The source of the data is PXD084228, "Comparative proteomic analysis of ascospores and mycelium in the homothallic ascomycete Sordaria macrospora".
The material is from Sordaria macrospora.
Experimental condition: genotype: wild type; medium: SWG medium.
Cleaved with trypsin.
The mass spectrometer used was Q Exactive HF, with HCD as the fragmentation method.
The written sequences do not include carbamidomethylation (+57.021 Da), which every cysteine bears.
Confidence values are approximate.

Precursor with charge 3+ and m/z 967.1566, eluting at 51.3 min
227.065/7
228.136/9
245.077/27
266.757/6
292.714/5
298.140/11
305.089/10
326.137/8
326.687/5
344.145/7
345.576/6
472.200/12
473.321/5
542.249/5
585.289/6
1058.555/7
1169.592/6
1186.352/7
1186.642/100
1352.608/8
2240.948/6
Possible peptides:
1. EDVQIGQQDLLNM(+15.99)NVPGSITEEGIRK: 60%
Precursor neutral mass: 2898.448 Da
Assigned peaks:
- y4, 473.321
- y11, 1186.642
- b2, 245.077
- b3, 344.145
- b4, 472.200
- b5, 585.289
- b2-H2O, 227.065
- b3-H2O, 326.137
- internal-VQ, 228.136